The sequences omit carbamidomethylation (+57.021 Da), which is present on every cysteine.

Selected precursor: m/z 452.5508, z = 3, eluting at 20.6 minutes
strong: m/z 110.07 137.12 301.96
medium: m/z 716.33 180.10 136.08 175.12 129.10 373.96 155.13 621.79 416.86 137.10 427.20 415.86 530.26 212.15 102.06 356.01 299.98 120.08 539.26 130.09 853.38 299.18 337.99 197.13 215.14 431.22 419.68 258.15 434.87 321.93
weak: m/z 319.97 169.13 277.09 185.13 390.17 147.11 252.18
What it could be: {"LM(ox)ELHGEGSSSGK(+8)": "99%"}
Modifications: oxidation on M2 and a heavy SILAC label on K13
Chemical formula: C48[13C]6H90N14[15N]2O22S
Theoretical neutral mass: 1354.6278 Da
Cleavages seen: 8 of 12
Assignments: 155.13 = y1 +K(+8); 212.15 = y2 +G; 299.18 = y3 +S; 530.26 = y6 +GSS; 716.33 = y8 +GE; 853.38 = y9 +H; 427.20 = y9(2+); 621.79 = y12(2+) +M(ox)EL; 390.17 = b3 +LM(ox)E; 137.12 = y1-H2O; 539.26 = y11-H2O(2+); 197.13 = b2-CH4SO; 431.22 = prec-CH4SO(3+); 102.06 = immonium E; 110.07 = immonium H

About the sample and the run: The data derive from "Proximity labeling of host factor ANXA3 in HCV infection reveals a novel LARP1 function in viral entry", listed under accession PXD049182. The sample: organism: Homo sapiens; hepatitis C virus; strain: Huh7.5; material: cell lysate streptavidin pull-down; extract: biotinylated proteins, streptavidin enrichment, in-gel trypsin digest. Protein digestion was performed with trypsin. Spectra were recorded on Q Exactive using HCD fragmentation.